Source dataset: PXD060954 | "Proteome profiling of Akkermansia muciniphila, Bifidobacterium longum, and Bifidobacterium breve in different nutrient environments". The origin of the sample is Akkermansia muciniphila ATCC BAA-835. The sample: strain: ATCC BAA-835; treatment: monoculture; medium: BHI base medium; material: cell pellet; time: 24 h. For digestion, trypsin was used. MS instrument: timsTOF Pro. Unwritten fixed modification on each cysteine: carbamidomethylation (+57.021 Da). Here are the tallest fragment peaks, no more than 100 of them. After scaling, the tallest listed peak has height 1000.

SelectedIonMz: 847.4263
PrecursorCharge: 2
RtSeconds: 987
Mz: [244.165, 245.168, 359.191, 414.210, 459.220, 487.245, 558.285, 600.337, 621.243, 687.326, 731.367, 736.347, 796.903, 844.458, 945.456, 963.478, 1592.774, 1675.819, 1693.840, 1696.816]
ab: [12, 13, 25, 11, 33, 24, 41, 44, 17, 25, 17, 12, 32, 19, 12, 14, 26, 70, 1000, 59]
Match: TKNDVEYLMLQDPK
Certainty: firm, 99%
Mods: none
Monoisotopic mass: 1692.8393 Da
Error: -0.7 ppm
Explained intensity: 88%
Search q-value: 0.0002
From protein: Alpha-2-macroglobulin domain protein (Amuc_1565, B2ULJ9)
Location: 2018-2031
Species: Akkermansia muciniphila
Observed mass: 1692.838 Da
Assignments:
y2: 244.165
y3: 359.191
y4: 487.245
y5: 600.337
y6: 731.367
y7: 844.458
y13: 1592.774
y13(2+): 796.903
b4: 459.220
b5: 558.285
b6: 687.326
b8: 963.478
b8-H2O: 945.456
parent: 1693.840